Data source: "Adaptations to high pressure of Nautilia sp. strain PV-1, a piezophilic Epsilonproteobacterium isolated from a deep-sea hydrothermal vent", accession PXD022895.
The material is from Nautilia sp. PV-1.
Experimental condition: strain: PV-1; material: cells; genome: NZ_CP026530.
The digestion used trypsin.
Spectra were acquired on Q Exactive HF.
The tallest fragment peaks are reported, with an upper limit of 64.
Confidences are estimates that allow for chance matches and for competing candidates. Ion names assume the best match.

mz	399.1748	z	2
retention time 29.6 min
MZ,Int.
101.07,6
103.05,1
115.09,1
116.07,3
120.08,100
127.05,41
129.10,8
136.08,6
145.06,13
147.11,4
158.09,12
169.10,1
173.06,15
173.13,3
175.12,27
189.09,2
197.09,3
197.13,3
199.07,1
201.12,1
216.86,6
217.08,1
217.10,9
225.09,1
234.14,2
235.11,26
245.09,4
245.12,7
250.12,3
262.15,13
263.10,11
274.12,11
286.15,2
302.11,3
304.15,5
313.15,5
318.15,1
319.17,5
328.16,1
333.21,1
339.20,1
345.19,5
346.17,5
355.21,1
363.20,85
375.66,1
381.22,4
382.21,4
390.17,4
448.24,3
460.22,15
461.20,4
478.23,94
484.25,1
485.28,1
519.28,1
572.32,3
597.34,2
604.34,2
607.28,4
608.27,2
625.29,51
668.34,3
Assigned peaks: 120.08 = imm F, 145.06 = a2, 158.09 = y1-NH3, 173.06 = b2, 175.12 = y1, 189.09 = internal TS, 199.07 = internal DT-H2O, 217.08 = internal DT, 235.11 = internal DF-CO, 245.12 = y2-NH3, 262.15 = y2, 263.10 = internal DF, 302.11 = b3-H2O, 304.15 = y5-H2O++, 313.15 = y5++, 345.19 = y3-H2O, 346.17 = y3-NH3, 363.20 = y3, 390.17 = parent-H2O++, 460.22 = y4-H2O, 461.20 = y4-NH3, 478.23 = y4, 607.28 = y5-H2O, 608.27 = y5-NH3, 625.29 = y5
Candidates:
* GDFDTSR (prob. 99%)
Elemental formula: C32H48N10O14
Calculated monoisotopic mass: 796.3351 Da
Precursor error: -0.1 ppm
Share of listed intensity explained: 77%
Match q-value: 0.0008
Residues whose order the peaks leave open: G1-D2